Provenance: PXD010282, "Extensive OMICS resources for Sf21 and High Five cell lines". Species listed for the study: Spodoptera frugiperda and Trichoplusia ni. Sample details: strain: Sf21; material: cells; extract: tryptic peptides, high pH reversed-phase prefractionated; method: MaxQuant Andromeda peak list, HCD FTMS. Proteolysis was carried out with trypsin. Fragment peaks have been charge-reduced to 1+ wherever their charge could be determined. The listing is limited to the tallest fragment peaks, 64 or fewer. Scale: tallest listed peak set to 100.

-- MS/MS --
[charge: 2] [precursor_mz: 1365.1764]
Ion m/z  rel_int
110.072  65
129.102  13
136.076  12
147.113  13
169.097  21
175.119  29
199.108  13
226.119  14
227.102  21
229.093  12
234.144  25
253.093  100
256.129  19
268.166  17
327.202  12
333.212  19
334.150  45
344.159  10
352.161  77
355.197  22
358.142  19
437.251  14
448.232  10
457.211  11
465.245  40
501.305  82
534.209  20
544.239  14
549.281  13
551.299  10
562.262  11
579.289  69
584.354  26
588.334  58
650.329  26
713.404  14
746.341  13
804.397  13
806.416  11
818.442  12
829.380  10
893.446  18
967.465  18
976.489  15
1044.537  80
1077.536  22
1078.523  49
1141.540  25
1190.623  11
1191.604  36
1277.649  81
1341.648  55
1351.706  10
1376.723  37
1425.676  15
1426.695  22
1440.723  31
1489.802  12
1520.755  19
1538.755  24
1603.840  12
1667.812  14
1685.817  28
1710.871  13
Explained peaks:
147.113 y1 +K
234.144 y2 +S
333.212 y3 +V
501.305 y5 +PA
588.334 y6 +S
818.442 y8 +MV
1044.537 y10 +PE
1191.604 y11 +F
1520.755 y14 +DTL
253.093 b2 +HD
352.161 b3 +V
465.245 b4 +I
579.289 b5 +N
804.397 b7 +PQ
967.465 b8 +Y
1425.676 b12
1538.755 b13 +L
1685.817 b14 +F
129.102 y1-H2O
334.150 b3-H2O
562.262 b5-NH3
1667.812 b14-H2O
437.251 a4
169.097 internal PA
199.108 internal PE-CO
226.119 internal PQ
227.102 internal PE
256.129 internal SPA
268.166 internal PAV
327.202 internal VIN
355.197 internal VSPA
358.142 internal PEM
457.211 internal PEMV
544.239 internal PEMVS
746.341 internal PQYLED
110.072 immonium H
136.076 immonium Y
Matches:
- HDVINPQYLEDTLFPEMVSPAVSK (99%)
Modifications: none; Calculated monoisotopic mass: 2728.3418 Da; Error: -1.3 ppm; Observed mass: 2728.338 Da; Stretches of unproven order: H1-D2, P6-Q7, L9-E10, D11-T12, P15-E16, M17-V18, P20-A21